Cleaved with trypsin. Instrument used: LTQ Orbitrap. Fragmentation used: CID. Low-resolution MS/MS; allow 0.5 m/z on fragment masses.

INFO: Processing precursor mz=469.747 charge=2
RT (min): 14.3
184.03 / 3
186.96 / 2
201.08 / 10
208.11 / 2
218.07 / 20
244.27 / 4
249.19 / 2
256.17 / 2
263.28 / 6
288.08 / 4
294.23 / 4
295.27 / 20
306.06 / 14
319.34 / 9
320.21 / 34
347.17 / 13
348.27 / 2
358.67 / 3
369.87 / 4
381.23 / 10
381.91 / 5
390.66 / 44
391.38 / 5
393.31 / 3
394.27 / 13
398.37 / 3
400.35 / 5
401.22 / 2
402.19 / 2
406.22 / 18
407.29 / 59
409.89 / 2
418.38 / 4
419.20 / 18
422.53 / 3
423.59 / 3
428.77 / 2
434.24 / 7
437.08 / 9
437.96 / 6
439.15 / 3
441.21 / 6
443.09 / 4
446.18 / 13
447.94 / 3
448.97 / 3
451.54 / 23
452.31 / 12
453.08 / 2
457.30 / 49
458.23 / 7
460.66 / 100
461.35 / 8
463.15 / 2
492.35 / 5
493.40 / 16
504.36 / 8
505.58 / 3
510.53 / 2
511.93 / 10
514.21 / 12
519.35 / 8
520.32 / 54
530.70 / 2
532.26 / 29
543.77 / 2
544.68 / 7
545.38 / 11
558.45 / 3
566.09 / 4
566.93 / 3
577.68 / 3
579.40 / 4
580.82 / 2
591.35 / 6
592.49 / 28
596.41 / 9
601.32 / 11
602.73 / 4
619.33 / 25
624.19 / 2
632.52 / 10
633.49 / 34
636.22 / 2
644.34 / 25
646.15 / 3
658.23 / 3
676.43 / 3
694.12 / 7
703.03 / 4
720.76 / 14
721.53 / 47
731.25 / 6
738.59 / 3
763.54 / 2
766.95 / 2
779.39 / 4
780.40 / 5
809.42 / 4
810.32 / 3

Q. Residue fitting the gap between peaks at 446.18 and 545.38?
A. Peak-to-peak difference 99.20; matches valine (V), residue mass 99.07.

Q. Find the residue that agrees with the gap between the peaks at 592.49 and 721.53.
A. Gap: 129.04 | Match: glutamate (E) | Residue mass: 129.04

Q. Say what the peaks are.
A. {"b2": 218.07, "y3": 295.27, "b3": 347.17, "y4": 394.27, "b4": 446.18, "precursor-H2O^2+": 460.66, "y5": 493.40, "b5": 545.38, "y6": 592.49, "b6": 644.34, "y7": 721.53}

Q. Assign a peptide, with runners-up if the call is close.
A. GC(+57.02)EVVVSGK(+4.03) (confident, 99%)

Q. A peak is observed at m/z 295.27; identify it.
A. It is y3 at m/z 295.27: the last 3 residues (SGK), charge 1+.

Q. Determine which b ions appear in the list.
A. b2, b3, b4, b5 and b6.

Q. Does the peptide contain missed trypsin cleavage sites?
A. None were missed.